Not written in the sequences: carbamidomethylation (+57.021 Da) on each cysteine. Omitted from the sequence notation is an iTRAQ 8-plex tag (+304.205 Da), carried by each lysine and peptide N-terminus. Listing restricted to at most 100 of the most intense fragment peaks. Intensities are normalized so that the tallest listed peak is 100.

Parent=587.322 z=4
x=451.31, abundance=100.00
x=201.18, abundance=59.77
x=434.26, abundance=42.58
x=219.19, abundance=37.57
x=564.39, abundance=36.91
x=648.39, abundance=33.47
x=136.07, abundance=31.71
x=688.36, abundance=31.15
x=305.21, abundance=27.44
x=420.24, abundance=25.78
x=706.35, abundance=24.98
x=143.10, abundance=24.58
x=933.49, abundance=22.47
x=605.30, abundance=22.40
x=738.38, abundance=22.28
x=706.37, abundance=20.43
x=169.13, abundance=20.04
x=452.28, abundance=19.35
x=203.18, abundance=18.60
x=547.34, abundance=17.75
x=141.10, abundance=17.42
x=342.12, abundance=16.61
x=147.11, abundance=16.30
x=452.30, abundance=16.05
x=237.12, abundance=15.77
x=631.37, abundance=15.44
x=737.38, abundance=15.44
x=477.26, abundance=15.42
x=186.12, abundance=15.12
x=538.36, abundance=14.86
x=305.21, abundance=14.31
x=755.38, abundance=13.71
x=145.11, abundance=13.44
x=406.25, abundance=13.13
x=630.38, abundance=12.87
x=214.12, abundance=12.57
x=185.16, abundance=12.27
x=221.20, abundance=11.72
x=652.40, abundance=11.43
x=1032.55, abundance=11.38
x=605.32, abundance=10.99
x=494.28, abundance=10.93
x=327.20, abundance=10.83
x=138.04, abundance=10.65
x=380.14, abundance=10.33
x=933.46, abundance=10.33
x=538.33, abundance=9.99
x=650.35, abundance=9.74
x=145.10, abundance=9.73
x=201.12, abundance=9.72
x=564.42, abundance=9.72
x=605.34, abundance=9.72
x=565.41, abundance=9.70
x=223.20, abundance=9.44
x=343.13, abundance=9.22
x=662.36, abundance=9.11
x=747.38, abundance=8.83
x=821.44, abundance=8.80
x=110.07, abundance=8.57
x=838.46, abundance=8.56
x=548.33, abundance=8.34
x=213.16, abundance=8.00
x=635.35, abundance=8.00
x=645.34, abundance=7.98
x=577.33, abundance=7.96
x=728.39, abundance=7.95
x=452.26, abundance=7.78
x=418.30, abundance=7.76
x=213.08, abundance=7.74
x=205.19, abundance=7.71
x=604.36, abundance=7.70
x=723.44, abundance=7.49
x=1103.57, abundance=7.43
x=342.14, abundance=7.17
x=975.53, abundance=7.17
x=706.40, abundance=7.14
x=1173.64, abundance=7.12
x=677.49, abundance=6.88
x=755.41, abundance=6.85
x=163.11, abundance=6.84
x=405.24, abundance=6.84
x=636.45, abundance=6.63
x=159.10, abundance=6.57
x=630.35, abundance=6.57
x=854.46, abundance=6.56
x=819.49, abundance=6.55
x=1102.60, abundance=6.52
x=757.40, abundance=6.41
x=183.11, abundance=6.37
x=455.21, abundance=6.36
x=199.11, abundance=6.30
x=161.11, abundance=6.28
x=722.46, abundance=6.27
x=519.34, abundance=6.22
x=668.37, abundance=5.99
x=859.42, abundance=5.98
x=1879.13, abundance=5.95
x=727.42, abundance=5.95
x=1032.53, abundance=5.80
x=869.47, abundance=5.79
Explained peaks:
m/z 451.31: y1 +K
m/z 538.36: y2 +S
m/z 652.40: y3 +N
m/z 723.44: y4 +A
m/z 838.46: y5 +D
m/z 420.24: b1 +D
m/z 477.26: b2 +G
m/z 605.32: b3 +Q
m/z 706.37: b4 +T
m/z 933.49: b6 +LN
m/z 1032.55: b7 +V
m/z 706.40: y4-NH3
m/z 821.44: y5-NH3
m/z 755.41: y11-H2O^2
m/z 688.36: b4-H2O
m/z 577.33: a3
m/z 1173.64: p^2
m/z 327.20: int LNV
m/z 380.14: int TYD
m/z 136.07: immonium Y
m/z 305.21: whole tag
Interpretation: DGQTLNVLVTYDANSK (almost certain, 99%)
Theoretical neutral mass: 2345.2688 Da; Cleavages seen: 11 of 15; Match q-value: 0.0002; Observed mass: 2345.259 Da

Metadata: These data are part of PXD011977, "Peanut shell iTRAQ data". Sample species: Arachis hypogaea. Sample conditions: run type: fraction series; material: shell; extract: high-pH reversed-phase peptide fraction; itraq channels: mixed treatment conditions. The protease used was trypsin. Run on TripleTOF 5600.